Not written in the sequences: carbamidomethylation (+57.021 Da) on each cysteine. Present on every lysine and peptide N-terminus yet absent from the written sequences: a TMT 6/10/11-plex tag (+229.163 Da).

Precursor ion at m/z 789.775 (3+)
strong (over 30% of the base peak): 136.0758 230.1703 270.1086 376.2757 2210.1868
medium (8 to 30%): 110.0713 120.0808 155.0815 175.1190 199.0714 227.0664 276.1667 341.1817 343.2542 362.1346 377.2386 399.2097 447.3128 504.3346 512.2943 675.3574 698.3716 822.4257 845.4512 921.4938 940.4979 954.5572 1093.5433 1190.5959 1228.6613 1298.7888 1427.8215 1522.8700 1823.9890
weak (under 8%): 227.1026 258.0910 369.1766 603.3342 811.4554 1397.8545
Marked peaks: y1 +R = 175.1190, y2 +T = 276.1667, y7 = 845.4512, y10 +PQK = 1427.8215, b4 = 698.3716, b5 +I = 811.4554, b6 +E = 940.4979, b9 +PQK = 1522.8700, F immonium = 120.0808, whole tag = 230.1703
ID: SSFFIEPQKPVFPETR (prob. 0.90)
Modifications: only the fixed ones | Elemental formula: C106[13C]8H173N23[15N]2O29 | Cleavages seen: 6 of 15 | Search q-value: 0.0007 | Order taken from the database: S1-F4, P7-K9, P10-E14

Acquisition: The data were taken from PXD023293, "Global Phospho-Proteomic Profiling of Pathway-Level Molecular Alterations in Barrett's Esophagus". The sample derives from Homo sapiens. Conditions of this sample: material: esophageal biopsy; multiplexed: Barrett's esophagus, paired adjacent normal and non-Barrett's control biopsies. Digestion enzyme: trypsin. The experiment used Q Exactive HF-X as its mass spectrometer. Fragment m/z values are singly charged equivalents where a charge could be assigned, and as recorded otherwise.